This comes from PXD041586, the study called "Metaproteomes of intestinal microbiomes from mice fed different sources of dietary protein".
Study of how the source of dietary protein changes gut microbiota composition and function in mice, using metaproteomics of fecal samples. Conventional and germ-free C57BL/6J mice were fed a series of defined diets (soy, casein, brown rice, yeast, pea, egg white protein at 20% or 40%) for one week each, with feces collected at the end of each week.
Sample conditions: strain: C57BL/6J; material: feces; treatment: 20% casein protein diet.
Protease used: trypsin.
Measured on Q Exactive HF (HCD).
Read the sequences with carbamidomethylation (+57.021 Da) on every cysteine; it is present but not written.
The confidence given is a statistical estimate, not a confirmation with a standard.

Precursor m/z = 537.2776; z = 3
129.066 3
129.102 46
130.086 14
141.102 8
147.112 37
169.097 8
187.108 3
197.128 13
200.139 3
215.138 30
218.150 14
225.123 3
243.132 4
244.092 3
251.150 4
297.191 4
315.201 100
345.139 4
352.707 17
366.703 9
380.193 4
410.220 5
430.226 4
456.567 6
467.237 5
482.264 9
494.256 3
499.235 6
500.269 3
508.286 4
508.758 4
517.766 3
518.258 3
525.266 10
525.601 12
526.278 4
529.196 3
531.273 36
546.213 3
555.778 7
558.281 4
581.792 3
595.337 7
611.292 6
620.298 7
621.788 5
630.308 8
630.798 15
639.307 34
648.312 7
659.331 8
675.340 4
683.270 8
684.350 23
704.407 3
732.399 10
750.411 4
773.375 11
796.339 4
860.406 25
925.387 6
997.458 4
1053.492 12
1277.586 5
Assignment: EIKELHSNTQDPAK
Confidence: 0.99
PTMs: none; Calculated mass: 1608.8107 Da; Precursor error: +0.1 ppm; Bond coverage: 12 of 13; From protein: Sucrase-isomaltase, intestinal (Mgam, A0A571BF69); Precursor neutral mass: 1608.811 Da; Stretches of unproven order: E1-I2
Annotated peaks: 129.102 is y(1)-H2O, 130.086 is y(1)-NH3, 141.102 is int(PA-CO), 147.112 is y(1), 169.097 is int(PA), 200.139 is y(2)-H2O, 215.138 is a(2), 218.150 is y(2), 225.123 is b(2)-H2O, 243.132 is b(2), 244.092 is int(QD), 251.150 is int(LH), 297.191 is y(3)-H2O, 315.201 is y(3), 345.139 is int(TQD), 366.703 is b(6)-H2O++, 380.193 is int(ELH), 410.220 is b(7)-H2O++, 430.226 is y(4), 456.567 is y(12)+++, 467.237 is b(8)-H2O++, 499.235 is y(9)++, 500.269 is b(4), 508.286 is int(KELH), 517.766 is b(9)-H2O++, 518.258 is b(9)-NH3++, 531.273 is p-H2O+++, 555.778 is y(10)++, 558.281 is y(5), 581.792 is b(10)-H2O++, 595.337 is b(5)-H2O, 611.292 is y(11)-H2O++, 620.298 is y(11)++, 639.307 is b(11)-H2O++, 648.312 is b(11)++, 659.331 is y(6), 675.340 is y(12)-H2O++, 684.350 is y(12)++, 732.399 is b(6)-H2O, 750.411 is b(6), 773.375 is y(7), 860.406 is y(8), 997.458 is y(9)